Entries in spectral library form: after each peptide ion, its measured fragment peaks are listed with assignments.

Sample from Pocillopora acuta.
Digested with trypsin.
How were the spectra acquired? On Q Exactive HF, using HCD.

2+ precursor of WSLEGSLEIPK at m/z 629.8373
102.055 7 Imm-E
110.071 19
120.081 30
129.102 32 y1-H2O
130.065 31
130.086 10 y1-NH3
132.081 13
136.076 20
147.113 23 y1
156.081 8
159.092 100 Imm-W
170.060 18
173.128 9 int(SL-CO)
175.119 10
201.124 9 int(SL)
215.139 10 int(LE-CO)
226.155 10 y2-H2O
228.114 10
243.134 12 int(LE)
244.165 85 y2
246.124 14 a2
256.108 20 b2-H2O
257.091 24
274.120 24 b2
304.113 13
342.181 14
357.251 13 y3
369.186 15
370.177 9
387.187 17 int(SLEG)
498.216 10
500.279 7
516.229 15
611.304 8
698.320 11
716.344 7
743.430 35 y7
872.471 31 y8
985.554 26 y9
1072.589 23 y10
Probability correct: 0.99

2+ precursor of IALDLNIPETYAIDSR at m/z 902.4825
129.102 13
130.086 3
136.076 18 Imm-Y
147.113 5
157.134 5 a2
173.128 3
175.119 9 y1
185.129 12 b2
185.165 3
201.123 7 int(LD-CO)
228.134 8 int(LN)
229.118 5 int(LD)
262.151 21 y2
300.156 8 int(ALD)
341.221 5 int(LNI)
342.205 5 int(LDL)
343.162 7 int(DLN)
377.180 3 y3
385.248 4 a4
413.240 15 b4
456.247 9 int(LDLN)
510.256 5
527.282 8
561.306 4 y5
569.332 4
595.354 4
623.343 9 b6-NH3
640.368 13 b6
753.457 5 b7
764.346 4
825.411 6 y7
939.487 4
954.458 3 y8
1033.500 3 y9-H2O
1051.507 100 y9
1164.593 11 y10
1178.607 5
1278.636 17 y11
1391.721 5 y12
1506.749 5 y13
Probability correct: 0.99

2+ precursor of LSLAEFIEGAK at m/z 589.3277
84.045 2 Imm-E-H2O
84.081 5 Imm-K-NH3
86.097 100 Imm-L/I
89.060 3
102.055 2 Imm-E
110.072 7
120.081 11 Imm-F
129.102 8 y1-H2O
130.086 2 y1-NH3
136.076 4
147.113 6 y1
155.117 3
157.134 6 int(LA-CO)
163.112 3
173.128 25 a2
175.119 4
183.113 4 b2-H2O
185.128 8 int(LA)
201.089 4
201.123 20 b2
255.146 2
272.164 4
275.171 13 y3
277.118 2 int(EF)
296.196 14 b3-H2O
304.130 6
314.176 3
314.203 3
348.154 4 int(AEF)
385.254 4
386.204 4 y4-H2O
404.214 12 y4
500.286 5
517.298 9 y5
664.366 17 y6
775.396 4 y7-H2O
793.408 25 y7
864.446 38 y8
977.529 18 y9
1064.564 17 y10
Probability correct: 0.99

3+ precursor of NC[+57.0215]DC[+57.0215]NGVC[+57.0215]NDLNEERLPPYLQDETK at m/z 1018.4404
247.086 11 a2
248.160 21 y2
258.054 12 b2-NH3
275.081 53 b2
276.059 9
359.192 12 y3-H2O
373.082 9 b3-NH3
377.203 15 y3
390.107 33 b3
407.134 9
492.230 14 y4
545.775 14 y9^2+
550.138 12 b4
620.288 14 y5
687.150 11
704.176 22 b6-NH3
733.373 15 y6
744.889 9 y12^2+
803.243 9 b7-NH3
809.411 10 y13^2+
866.431 20 y14^2+
922.974 25 y15^2+
980.489 19 y16^2+
993.489 19 y8
1037.508 30 y17^2+
1072.528 10 y9-H2O
1090.542 79 y9
1109.018 22 y18-NH3^2+
1117.528 100 y18^2+
1144.504 14
1167.064 23 y19^2+
1187.548 11
1195.577 50 y20^2+
1244.081 11 y21-NH3^2+
1252.577 29
1324.095 10 y22-NH3^2+
1332.596 22 y22^2+
1381.598 13 y23-NH3^2+
1390.109 31 y23^2+
1392.092 10
Probability correct: 0.99